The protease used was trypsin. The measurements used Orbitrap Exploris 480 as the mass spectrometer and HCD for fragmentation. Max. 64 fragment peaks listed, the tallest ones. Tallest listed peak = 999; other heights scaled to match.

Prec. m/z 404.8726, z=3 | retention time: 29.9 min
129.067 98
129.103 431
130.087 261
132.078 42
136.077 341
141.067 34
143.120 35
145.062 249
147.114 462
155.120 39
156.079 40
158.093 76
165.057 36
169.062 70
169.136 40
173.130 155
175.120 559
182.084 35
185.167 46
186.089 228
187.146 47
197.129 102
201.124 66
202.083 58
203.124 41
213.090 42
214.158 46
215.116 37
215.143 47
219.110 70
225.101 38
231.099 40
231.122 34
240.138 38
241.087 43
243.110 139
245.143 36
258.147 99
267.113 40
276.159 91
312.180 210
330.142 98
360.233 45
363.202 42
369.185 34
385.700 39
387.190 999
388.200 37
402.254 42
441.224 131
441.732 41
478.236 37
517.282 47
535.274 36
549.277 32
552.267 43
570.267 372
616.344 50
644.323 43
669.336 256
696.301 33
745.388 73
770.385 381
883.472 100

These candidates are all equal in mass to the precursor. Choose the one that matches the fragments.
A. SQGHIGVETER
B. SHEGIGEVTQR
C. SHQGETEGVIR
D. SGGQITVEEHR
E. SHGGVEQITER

D

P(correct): 0.99
Explained peaks: 175.120 = y1+; 770.385 = y6+; 570.267 = y4+; 669.336 = y5+; 145.062 = b2+; 312.180 = y2+; 243.110 = internal GGQ; 441.224 = y3+; 883.472 = y7+; 330.142 = b4+; 158.093 = y1-NH3+; 202.083 = b3+; 385.700 = y6++